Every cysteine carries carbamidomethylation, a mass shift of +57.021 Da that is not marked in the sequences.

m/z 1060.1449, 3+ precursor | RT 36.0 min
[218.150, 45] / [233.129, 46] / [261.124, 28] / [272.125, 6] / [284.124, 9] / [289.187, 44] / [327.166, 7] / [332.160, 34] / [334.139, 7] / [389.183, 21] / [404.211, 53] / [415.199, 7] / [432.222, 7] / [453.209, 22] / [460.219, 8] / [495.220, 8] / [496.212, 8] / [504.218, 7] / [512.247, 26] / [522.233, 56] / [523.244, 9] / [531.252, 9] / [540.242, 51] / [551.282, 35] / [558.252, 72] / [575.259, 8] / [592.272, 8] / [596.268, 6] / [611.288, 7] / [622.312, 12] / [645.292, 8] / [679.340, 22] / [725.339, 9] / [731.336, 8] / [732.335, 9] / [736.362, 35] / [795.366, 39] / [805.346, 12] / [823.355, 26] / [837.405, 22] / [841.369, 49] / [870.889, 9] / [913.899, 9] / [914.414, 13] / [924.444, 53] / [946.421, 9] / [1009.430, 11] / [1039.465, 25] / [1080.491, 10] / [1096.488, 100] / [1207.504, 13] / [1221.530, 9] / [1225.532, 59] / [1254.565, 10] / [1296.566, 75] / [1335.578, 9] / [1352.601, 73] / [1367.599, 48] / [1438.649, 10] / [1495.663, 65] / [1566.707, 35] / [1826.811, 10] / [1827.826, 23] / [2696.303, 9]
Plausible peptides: {"GSTGPASPDAPAASANPYAGAAAEGDSTGGAFDAKA": "99%"}
PTMs: none; Elemental formula: C133H200N38O53; Monoisotopic mass: 3177.4123 Da; Precursor error: +0.2 ppm; Intensity explained: 81%; Cleavages seen: 21 of 35; Species: Caulobacter vibrioides; Measured neutral mass: 3177.413 Da; Residues whose order the peaks leave open: G1-S7, P8-A10, P11-A13, S14-N16, P17-Y18, K35-A36
Identified fragments:
[218.150, 45] y2 / [233.129, 46] int PY-28 / [261.124, 28] int PY / [272.125, 6] int AAE / [284.124, 9] int PDA / [289.187, 44] y3 / [327.166, 7] int TGPA / [332.160, 34] int PYA / [334.139, 7] int AFD / [389.183, 21] int PYAG / [404.211, 53] y4 / [415.199, 7] none / [432.222, 7] none / [453.209, 22] b6-18 / [460.219, 8] int PYAGA / [495.220, 8] none / [496.212, 8] none / [504.218, 7] none / [512.247, 26] int PAASAN / [522.233, 56] none / [523.244, 9] none / [531.252, 9] int PYAGAA / [540.242, 51] b7-18 / [551.282, 35] y5 / [558.252, 72] b7 / [575.259, 8] none / [592.272, 8] none / [596.268, 6] none / [611.288, 7] none / [622.312, 12] y6 / [645.292, 8] none / [679.340, 22] y7 / [725.339, 9] none / [731.336, 8] none / [732.335, 9] none / [736.362, 35] y8 / [795.366, 39] none / [805.346, 12] none / [823.355, 26] b10-18 / [837.405, 22] y9 / [841.369, 49] b10 / [870.889, 9] none / [913.899, 9] y20^2 / [914.414, 13] none / [924.444, 53] y10 / [946.421, 9] none / [1009.430, 11] none / [1039.465, 25] y11 / [1080.491, 10] b13 / [1096.488, 100] y12 / [1207.504, 13] y13-18 / [1221.530, 9] none / [1225.532, 59] y13 / [1254.565, 10] none / [1296.566, 75] y14 / [1335.578, 9] b16-17 / [1352.601, 73] b16 / [1367.599, 48] y15 / [1438.649, 10] y16 / [1495.663, 65] y17 / [1566.707, 35] y18 / [1826.811, 10] y20 / [1827.826, 23] none / [2696.303, 9] none

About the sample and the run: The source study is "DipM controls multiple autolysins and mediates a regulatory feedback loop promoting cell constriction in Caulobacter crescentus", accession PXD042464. Species of origin: Caulobacter vibrioides. Recorded for this sample: strain: NA1000 derivative; material: cells; extract: anti-FLAG co-immunoprecipitation after formaldehyde crosslinking. The peptides result from digestion with trypsin. Precursors were fragmented using HCD; instrument: Q Exactive Plus.